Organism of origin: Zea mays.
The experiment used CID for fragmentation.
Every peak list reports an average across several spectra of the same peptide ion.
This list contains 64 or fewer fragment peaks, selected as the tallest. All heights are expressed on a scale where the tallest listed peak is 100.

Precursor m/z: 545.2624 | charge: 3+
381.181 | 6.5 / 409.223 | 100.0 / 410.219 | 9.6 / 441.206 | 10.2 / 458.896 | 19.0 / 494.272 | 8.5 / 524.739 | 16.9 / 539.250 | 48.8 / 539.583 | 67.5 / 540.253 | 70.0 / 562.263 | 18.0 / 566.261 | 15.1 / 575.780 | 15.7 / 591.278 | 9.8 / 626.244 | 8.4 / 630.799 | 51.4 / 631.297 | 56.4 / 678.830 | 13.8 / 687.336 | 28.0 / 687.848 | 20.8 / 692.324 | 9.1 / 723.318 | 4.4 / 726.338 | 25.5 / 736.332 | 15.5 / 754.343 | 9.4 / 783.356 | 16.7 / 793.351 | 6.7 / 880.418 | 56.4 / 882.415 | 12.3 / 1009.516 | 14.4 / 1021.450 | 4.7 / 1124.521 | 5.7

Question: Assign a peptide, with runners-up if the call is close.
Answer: EMLHDKPGWMPHR
Match confidence: 0.99

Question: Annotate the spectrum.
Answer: {"y(3) +PHR": 409.223, "y(4) +M": 540.253, "y(5) +W": 726.338, "y(6) +G": 783.356, "y(7) +P": 880.418, "y(9)²⁺ +DK": 562.263, "y(10)²⁺ +H": 630.799, "y(11)²⁺ +L": 687.336, "b(5)": 626.244, "b(6) +K": 754.343, "y(11)-NH3²⁺": 678.830, "b(6)-H2O": 736.332, "prec-H2O³⁺": 539.250, "prec-NH3³⁺": 539.583, "internal HDK": 381.181, "y(10)²⁺ iso1": 631.297, "y(11)²⁺ iso1": 687.848}

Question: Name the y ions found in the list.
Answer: y3, y4, y5, y6, y7, y9, y10 and y11.

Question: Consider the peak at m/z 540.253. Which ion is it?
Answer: The ion y(4) accounts for m/z 540.253: the last 4 residues (MPHR), charge 1+.